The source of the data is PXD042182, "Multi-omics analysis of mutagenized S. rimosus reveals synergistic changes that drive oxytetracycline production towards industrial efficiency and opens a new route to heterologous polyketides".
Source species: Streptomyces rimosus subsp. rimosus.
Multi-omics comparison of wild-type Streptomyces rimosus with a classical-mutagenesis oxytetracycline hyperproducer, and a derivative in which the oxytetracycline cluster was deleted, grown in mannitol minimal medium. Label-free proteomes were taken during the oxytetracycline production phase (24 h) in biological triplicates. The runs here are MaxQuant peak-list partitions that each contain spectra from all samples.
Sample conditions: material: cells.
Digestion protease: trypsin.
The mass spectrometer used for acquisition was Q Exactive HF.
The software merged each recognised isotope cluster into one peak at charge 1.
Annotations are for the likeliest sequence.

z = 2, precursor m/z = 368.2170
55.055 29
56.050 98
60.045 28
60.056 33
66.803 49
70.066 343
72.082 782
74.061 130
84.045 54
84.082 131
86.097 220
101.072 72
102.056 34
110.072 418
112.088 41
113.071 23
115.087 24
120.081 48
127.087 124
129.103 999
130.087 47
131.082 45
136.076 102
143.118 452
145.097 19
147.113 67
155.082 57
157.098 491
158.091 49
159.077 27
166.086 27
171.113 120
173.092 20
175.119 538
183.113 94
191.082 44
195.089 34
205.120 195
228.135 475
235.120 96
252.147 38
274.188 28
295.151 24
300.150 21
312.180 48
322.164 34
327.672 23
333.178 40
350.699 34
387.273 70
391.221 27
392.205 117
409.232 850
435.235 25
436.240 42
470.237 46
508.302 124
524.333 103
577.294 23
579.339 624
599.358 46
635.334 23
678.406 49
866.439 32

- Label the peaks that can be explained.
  {"y1 +R": 175.119, "y2 +H": 312.180, "y3 +P": 409.232, "y4 +V": 508.302, "y5 +A": 579.339, "y6 +V": 678.406, "b2 +GV": 157.098, "b3 +A": 228.135, "y1-NH3": 158.091, "y2-NH3": 295.151, "y3-H2O": 391.221, "y3-NH3": 392.205, "a2": 129.103, "int. VA-CO": 143.118, "int. VA": 171.113, "int. PH": 235.120, "imm. P": 70.066, "imm. V": 72.082, "imm. H": 110.072, "imm. R-NH3": 112.088}

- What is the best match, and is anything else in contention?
  GVAVPHR (99%)

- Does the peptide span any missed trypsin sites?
  None present.

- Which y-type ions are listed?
  y1, y2, y3, y4, y5 and y6.

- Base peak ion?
  Peak m/z 129.103 -> a2: the first 2 residues (GV), charge 1+, minus CO.